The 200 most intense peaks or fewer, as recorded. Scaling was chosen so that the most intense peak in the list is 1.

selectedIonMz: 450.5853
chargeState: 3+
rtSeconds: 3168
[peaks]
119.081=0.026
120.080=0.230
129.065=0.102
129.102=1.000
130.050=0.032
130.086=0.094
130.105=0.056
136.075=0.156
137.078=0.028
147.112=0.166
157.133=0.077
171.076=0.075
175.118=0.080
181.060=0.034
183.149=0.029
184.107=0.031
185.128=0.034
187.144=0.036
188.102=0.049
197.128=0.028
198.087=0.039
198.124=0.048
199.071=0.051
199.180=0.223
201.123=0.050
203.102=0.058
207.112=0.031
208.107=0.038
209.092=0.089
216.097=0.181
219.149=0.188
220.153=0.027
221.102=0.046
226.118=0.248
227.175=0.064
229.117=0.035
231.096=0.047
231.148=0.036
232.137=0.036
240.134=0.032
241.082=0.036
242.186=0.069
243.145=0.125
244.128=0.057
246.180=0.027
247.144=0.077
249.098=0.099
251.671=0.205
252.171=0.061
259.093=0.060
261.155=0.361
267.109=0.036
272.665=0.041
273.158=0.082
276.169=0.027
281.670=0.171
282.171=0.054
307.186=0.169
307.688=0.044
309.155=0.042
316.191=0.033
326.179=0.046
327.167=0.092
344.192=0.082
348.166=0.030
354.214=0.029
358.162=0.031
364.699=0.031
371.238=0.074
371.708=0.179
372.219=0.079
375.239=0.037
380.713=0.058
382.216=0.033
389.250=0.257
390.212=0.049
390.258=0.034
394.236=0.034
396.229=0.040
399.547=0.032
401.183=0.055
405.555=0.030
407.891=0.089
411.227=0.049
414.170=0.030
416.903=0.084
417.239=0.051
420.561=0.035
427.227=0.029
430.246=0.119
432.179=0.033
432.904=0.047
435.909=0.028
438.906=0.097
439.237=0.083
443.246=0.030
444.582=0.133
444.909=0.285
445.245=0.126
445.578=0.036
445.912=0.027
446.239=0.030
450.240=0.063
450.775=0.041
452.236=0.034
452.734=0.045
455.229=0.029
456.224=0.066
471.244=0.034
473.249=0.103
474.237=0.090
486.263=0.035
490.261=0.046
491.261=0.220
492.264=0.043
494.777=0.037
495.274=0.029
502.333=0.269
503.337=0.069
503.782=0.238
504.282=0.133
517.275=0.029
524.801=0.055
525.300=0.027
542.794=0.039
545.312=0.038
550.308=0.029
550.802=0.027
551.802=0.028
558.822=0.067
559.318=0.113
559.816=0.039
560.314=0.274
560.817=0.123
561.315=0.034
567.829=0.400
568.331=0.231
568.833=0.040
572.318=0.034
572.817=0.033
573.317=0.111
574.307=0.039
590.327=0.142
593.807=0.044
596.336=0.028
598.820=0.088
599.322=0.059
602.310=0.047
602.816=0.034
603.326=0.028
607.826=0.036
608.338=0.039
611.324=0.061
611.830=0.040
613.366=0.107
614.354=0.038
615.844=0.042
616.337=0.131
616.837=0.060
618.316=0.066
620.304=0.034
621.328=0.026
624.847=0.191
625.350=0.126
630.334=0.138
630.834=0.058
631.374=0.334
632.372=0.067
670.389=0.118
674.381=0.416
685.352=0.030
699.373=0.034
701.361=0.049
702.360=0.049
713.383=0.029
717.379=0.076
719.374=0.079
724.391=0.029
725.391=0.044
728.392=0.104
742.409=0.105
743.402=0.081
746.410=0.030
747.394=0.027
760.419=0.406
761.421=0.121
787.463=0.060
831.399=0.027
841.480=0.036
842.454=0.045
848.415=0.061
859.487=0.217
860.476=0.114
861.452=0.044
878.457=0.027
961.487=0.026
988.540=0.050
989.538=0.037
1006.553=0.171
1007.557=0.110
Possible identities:
1) TNKFVEELKNK (confidence 99%)
Formula: C60H100N16O19
Calculated mass: 1348.7351 Da
Error: -0.7 ppm
Bonds covered: 10 of 10
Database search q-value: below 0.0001
Protein match: Large ribosomal subunit protein uL29 (rpmC, A0ABV1D8S6)
Protein's organism: Enterocloster hominis
Precursor neutral mass: 1348.734 Da
Order not shown by the fragments: none
Marked peaks: 120.080 -> imm(F); 129.102 -> y1-H2O; 130.086 -> y1-NH3; 130.105 -> y1-H2O isotope; 147.112 -> y1; 188.102 -> a2; 198.087 -> b2-H2O; 199.071 -> b2-NH3; 201.123 -> internal VE-CO; 216.097 -> b2; 219.149 -> internal FV-CO; 220.153 -> internal FV-CO isotope; 229.117 -> internal VE; 231.096 -> internal EE-CO; 241.082 -> internal EE-H2O; 242.186 -> internal LK; 243.145 -> y2-H2O; 244.128 -> y2-NH3; 247.144 -> internal FV; 251.671 -> y4 2+; 252.171 -> y4 2+ isotope; 259.093 -> internal EE; 261.155 -> y2; 276.169 -> internal KF; 307.186 -> y5-H2O 2+; 307.688 -> y5-H2O 2+ isotope; 316.191 -> y5 2+; 326.179 -> b3-H2O; 327.167 -> b3-NH3; 344.192 -> b3; 358.162 -> internal VEE; 371.238 -> y3-H2O; 371.708 -> y6-H2O 2+; 375.239 -> internal KFV; 380.713 -> y6 2+; 389.250 -> y3; 390.212 -> internal NKF; 416.903 -> y10 3+; 417.239 -> y10 3+ isotope; 430.246 -> y7 2+; 444.582 -> precursor-H2O 3+; 444.909 -> precursor-NH3 3+; 445.245 -> precursor-NH3 3+ isotope; 445.578 -> precursor-NH3 3+ 2nd isotope; 445.912 -> precursor-NH3 3+ 3rd isotope; 471.244 -> internal VEEL; 473.249 -> b4-H2O; 474.237 -> b4-NH3; 491.261 -> b4; 492.264 -> b4 isotope; 494.777 -> y8-H2O 2+; 495.274 -> y8-H2O 2+ isotope; 502.333 -> y4; 503.337 -> y4 isotope; 503.782 -> y8 2+; 504.282 -> internal KFVE; 558.822 -> y9-H2O 2+; 559.318 -> y9-NH3 2+; 559.816 -> y9-NH3 2+ isotope; 567.829 -> y9 2+; 568.331 -> y9 2+ isotope; 568.833 -> y9 2+ 2nd isotope; 572.318 -> b5-H2O; 590.327 -> b5; 593.807 -> b10-NH3 2+; 613.366 -> y5-H2O; 614.354 -> y5-NH3; 615.844 -> y10-H2O 2+; 616.337 -> y10-NH3 2+; 616.837 -> y10-NH3 2+ isotope; 624.847 -> y10 2+; 625.350 -> y10 2+ isotope; 631.374 -> y5; 632.372 -> y5 isotope; 701.361 -> b6-H2O; 719.374 -> b6; 742.409 -> y6-H2O; 760.419 -> y6; 761.421 -> y6 isotope; 841.480 -> y7-H2O; 842.454 -> y7-NH3; 848.415 -> b7; 859.487 -> y7; 988.540 -> y8-H2O; 989.538 -> y8-H2O isotope; 1006.553 -> y8; 1007.557 -> y8 isotope

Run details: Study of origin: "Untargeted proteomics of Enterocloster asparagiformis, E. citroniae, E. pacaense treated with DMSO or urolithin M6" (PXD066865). Sample conditions: material: cell lysate; treatment: vehicle (DMSO); time: 4 h. The peptides come from proteins digested with trypsin. Mass spectrometer used: Orbitrap Fusion.